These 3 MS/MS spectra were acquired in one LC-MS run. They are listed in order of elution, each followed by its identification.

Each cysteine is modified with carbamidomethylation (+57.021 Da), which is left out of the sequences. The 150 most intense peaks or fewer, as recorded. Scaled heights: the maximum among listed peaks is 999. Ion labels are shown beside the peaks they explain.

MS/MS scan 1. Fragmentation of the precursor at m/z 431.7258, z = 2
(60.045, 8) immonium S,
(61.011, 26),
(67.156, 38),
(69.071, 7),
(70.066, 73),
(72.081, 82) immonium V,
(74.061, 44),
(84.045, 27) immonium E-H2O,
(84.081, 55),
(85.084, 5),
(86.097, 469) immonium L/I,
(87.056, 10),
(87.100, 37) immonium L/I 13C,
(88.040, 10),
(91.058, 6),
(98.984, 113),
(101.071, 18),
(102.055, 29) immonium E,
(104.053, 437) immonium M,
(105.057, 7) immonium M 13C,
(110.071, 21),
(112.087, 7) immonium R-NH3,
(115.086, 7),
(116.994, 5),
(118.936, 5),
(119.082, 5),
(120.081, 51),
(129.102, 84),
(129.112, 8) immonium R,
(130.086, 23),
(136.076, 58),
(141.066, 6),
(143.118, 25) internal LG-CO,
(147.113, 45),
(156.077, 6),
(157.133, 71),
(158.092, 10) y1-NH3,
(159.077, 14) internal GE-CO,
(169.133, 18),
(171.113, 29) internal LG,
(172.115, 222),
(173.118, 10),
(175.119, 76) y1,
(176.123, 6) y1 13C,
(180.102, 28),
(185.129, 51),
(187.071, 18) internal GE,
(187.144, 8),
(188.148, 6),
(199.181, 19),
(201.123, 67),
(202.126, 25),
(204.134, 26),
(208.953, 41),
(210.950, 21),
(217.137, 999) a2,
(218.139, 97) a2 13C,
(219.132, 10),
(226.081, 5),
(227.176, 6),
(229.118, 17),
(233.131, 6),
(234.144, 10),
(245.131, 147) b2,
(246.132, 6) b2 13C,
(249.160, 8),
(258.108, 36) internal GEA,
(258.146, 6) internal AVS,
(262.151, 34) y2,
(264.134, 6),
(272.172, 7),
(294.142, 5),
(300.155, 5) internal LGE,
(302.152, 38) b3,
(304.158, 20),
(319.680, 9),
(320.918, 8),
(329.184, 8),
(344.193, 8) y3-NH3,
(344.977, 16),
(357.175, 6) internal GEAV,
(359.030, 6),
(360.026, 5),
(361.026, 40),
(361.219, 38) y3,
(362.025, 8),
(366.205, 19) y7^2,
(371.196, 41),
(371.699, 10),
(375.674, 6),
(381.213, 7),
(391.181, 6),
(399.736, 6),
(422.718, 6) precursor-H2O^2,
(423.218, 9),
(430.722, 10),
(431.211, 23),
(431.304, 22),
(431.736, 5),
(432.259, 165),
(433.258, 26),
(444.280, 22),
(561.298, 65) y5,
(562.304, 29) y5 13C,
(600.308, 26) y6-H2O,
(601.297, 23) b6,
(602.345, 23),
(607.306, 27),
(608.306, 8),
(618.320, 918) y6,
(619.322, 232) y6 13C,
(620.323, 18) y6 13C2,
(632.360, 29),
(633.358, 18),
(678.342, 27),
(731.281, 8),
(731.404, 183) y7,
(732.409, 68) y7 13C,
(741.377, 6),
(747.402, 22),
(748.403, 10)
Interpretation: MLGEAVSR, confident, 98%
Bond coverage: 6 of 7

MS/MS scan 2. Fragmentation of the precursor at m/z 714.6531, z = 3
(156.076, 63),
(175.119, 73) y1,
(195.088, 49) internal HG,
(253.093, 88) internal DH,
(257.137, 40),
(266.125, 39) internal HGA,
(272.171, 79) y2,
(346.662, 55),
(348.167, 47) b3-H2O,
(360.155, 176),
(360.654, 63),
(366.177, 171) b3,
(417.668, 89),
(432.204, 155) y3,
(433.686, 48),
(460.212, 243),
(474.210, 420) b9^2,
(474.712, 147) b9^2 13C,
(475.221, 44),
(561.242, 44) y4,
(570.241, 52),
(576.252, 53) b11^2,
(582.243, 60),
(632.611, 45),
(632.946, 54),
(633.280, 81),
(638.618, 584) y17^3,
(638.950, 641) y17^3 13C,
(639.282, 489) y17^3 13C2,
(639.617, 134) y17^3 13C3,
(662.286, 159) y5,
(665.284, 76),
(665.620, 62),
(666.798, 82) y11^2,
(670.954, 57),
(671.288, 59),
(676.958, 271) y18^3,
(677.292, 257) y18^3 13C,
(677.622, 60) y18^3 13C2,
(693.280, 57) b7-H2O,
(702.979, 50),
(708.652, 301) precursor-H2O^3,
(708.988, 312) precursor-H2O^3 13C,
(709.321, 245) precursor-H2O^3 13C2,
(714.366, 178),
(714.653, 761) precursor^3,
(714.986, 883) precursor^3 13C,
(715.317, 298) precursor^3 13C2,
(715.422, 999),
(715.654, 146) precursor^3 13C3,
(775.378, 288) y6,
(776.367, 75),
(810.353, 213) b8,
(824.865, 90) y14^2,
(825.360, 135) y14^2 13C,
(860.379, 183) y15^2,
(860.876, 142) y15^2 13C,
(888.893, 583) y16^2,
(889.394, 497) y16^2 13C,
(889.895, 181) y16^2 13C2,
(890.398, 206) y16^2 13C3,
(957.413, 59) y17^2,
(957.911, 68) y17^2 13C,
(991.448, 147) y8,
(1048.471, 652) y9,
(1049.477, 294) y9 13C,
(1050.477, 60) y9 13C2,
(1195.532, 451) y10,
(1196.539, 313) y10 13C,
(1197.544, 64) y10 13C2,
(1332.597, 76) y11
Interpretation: IDHGAGCVHFGTDLTECPR, confident, 99%
Bond coverage: 15 of 18

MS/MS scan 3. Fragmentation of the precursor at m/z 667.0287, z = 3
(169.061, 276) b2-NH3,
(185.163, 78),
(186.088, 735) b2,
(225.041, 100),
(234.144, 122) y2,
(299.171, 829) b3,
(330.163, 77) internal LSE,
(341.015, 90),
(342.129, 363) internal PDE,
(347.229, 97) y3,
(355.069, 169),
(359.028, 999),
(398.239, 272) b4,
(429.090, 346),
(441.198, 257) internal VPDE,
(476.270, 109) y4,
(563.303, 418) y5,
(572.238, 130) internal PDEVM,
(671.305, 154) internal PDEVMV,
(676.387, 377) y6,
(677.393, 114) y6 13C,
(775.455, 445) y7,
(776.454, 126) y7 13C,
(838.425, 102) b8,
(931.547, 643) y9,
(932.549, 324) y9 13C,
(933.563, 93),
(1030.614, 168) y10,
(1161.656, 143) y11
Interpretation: GQLVPDEVMVGVVLSEISK, confident, 99%
Bond coverage: 12 of 18

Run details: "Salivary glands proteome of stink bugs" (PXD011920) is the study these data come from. Comparative proteomics of salivary glands from two phytophagous stink bugs, the invasive brown marmorated stink bug and the native southern green stink bug, to characterise salivary proteins potentially involved in plant-insect interactions. Salivary glands were dissected from mature females of each species and analysed by LC-MS/MS. Conditions of this sample: material: salivary glands (mature females); extract: soluble protein, trypsin digest. The enzyme used for digestion was trypsin. Note that the instrument was Q Exactive Plus.